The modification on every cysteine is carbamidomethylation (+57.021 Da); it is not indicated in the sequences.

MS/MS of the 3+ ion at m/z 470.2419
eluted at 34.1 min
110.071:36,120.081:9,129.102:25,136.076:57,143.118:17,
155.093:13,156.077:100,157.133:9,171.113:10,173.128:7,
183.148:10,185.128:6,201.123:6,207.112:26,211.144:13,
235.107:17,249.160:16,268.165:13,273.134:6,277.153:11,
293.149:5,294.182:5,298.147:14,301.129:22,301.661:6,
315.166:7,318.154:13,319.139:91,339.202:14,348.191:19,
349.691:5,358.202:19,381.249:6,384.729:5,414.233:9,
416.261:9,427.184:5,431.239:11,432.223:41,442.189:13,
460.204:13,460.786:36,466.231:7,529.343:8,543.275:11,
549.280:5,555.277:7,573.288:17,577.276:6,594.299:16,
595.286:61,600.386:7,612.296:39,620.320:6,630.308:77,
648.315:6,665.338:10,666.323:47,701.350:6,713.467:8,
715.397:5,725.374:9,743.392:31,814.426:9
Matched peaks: 156.077 -> y1 +H, 319.139 -> y2 +Y, 432.223 -> y3 +I, 595.286 -> y4 +Y, 298.147 -> y4++, 666.323 -> y5 +A, 171.113 -> b2 +GL, 414.233 -> b4 +KD, 543.275 -> b5 +E, 630.308 -> b6 +S, 743.392 -> b7 +L, 814.426 -> b8 +A, 301.129 -> y2-H2O, 577.276 -> y4-H2O, 612.296 -> b6-H2O, 725.374 -> b7-H2O, 143.118 -> a2, 715.397 -> a7, 157.133 -> LA-CO internal, 173.128 -> SL-CO internal, 185.128 -> LA internal, 201.123 -> SL internal, 207.112 -> AY-CO internal, 235.107 -> AY internal, 249.160 -> YI-CO internal, 277.153 -> YI internal, 348.191 -> LAY internal, 460.204 -> KDES internal, 110.071 -> Imm-H, 136.076 -> Imm-Y
Rank 1: GLKDESLAYIYH
Posterior probability: 99%
PTMs: none
Chemical formula: C65H97N15O20
Calculated mass: 1407.7034 Da
Bonds covered: 9 of 11
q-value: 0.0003
Peptide ends: one end was not made by the enzyme

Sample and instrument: Experimental condition: run type: standard; material: synthetic tryptic peptide pool. Peptides were fragmented with HCD and the spectra were recorded on Orbitrap Fusion ETD. Sample: chemically synthesised peptides.